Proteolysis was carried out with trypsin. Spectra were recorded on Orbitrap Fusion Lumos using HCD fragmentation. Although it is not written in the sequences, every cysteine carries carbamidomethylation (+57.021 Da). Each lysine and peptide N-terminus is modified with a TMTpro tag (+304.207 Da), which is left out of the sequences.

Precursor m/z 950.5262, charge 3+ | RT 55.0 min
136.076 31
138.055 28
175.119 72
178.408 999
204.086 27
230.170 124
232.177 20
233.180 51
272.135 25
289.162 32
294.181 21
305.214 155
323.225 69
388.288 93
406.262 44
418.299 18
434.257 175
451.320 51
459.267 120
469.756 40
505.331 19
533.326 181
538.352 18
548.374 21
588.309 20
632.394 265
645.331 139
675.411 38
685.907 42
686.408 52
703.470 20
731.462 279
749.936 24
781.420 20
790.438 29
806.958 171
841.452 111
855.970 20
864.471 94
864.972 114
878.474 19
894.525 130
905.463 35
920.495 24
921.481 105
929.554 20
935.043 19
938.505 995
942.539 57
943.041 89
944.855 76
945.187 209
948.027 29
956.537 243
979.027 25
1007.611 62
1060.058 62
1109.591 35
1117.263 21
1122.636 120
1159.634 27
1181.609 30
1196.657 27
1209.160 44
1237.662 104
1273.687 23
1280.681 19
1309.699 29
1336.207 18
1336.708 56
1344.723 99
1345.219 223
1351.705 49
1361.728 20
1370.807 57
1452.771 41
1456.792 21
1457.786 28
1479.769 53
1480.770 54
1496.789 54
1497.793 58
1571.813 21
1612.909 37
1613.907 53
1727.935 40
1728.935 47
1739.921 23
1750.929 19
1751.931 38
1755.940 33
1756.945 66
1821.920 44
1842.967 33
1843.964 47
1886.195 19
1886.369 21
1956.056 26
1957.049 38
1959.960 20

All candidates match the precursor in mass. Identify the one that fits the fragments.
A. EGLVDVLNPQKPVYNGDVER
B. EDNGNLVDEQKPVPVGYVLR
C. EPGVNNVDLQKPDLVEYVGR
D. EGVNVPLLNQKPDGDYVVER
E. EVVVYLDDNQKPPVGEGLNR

The answer is E. Number of matched b and y ions: 3 for A, 2 for B, 3 for C, 3 for D and 30 for E.

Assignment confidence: 0.99
Peaks accounted for: 938.505 is y9, 731.462 is b4, 632.394 is b3, 956.537 is b11²⁺, 945.187 is precursor-NH3³⁺ iso1, 533.326 is b2, 434.257 is b1, 806.958 is y12²⁺, 305.214 is tag ion, 645.331 is y6, 894.525 is b5, 459.267 is y4, 1122.636 is b7, 864.972 is y13²⁺ iso1, 841.452 is y8, 921.481 is y9-NH3, 1237.662 is b8, 864.471 is y13²⁺, 944.855 is precursor-NH3³⁺, 175.119 is y1, 1007.611 is b6, 1060.058 is y16²⁺, 1370.807 is y10, 1480.770 is b10 iso1, 1479.769 is b10, 1613.907 is y12 iso1, 686.408 is y10²⁺ iso1, 1351.705 is b9, 1843.964 is y14 iso1, 1728.935 is y13 iso1, 406.262 is a1, 685.907 is y10²⁺, 469.756 is y9²⁺, 1727.935 is y13, 675.411 is int NQK, 1957.049 is y15 iso1, 1612.909 is y12, 1109.591 is y17²⁺, 1842.967 is y14, 289.162 is y2, 136.076 is imm. Y, 790.438 is int DNQK, 948.027 is b11-NH3²⁺, 1956.056 is y15, 272.135 is y2-NH3, 920.495 is y9-H2O, 749.936 is y11²⁺, 294.181 is int PPV, 588.309 is y5, 703.470 is a4, 505.331 is a2